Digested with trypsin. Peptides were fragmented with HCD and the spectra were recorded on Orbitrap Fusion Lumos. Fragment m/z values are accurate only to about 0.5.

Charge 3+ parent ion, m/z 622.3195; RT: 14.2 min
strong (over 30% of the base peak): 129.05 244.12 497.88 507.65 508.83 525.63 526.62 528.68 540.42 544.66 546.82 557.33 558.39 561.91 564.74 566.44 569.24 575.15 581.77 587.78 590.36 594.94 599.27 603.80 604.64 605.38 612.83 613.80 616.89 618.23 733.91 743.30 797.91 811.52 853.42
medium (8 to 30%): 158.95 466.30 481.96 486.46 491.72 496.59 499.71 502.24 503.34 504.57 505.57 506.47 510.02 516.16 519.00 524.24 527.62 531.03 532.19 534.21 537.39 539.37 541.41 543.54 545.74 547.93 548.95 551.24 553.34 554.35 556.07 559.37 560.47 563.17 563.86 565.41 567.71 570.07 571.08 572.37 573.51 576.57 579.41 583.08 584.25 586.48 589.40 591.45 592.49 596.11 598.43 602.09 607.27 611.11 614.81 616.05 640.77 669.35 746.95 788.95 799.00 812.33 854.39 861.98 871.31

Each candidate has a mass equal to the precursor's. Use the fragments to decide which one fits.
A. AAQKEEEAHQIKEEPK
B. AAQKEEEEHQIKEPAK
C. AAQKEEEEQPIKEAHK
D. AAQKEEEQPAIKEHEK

A, that is, AAQKEEEAHQIKEEPK. Per candidate, the matched b and y ions number 17 for A, 10 for B, 9 for C and 11 for D.

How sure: 0.99
Fragment annotation:
y1-H2O 129.05
y2 244.12
b9^2 497.88
y4 502.24
y9^2 540.42
b10^2 561.91
y14^3 575.15
b11^2 618.23
y11^2 669.35
y12^2 733.91
y6 743.30
b13^2 746.95
y13^2 797.91
b14^2 811.52
y14^2 861.98
y7 871.31